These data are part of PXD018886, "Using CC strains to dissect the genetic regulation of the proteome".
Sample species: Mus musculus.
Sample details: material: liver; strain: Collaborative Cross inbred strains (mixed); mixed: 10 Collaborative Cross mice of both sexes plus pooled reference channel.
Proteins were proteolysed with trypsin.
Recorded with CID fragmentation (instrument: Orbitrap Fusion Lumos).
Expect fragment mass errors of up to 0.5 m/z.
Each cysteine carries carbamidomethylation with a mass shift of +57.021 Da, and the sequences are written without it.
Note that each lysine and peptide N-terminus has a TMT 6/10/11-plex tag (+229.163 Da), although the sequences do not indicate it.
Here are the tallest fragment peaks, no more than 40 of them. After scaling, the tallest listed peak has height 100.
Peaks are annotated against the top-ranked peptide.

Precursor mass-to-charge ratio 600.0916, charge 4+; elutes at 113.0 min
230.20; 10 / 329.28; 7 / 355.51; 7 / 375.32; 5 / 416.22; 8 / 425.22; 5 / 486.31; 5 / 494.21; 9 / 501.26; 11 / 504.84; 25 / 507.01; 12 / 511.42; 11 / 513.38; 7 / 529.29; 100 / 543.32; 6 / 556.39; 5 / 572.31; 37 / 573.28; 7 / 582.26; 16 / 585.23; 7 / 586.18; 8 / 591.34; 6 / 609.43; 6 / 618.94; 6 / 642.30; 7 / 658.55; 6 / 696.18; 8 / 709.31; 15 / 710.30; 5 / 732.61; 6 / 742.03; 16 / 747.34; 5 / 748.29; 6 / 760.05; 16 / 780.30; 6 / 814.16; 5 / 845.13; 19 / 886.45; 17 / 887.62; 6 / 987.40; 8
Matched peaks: 572.31 = y4 | 504.84 = y10^3 | 845.13 = b11^2 | 886.45 = b6 | 760.05 = b9^2 | 742.03 = b15^3 | 709.31 = y5 | 696.18 = b14^3 | 573.28 = y4 M+1 | 513.38 = b3 | 642.30 = b4 | 780.30 = y6 | 618.94 = y8^2 | 887.62 = b6 M+1 | 814.16 = y11^2 | 425.22 = y3 | 710.30 = y5 M+1
Call: GLLEEDFQKVAHFIHR (high)
Monoisotopic mass: 2396.3370 Da
Intensity explained: 44%
Cleavages seen: 12 of 15
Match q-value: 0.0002
Protein match: Serine hydroxymethyltransferase, cytosolic (Shmt1, P50431)
Position in protein: 406-421
Protein's organism: Mus musculus
Precursor neutral mass: 2396.337 Da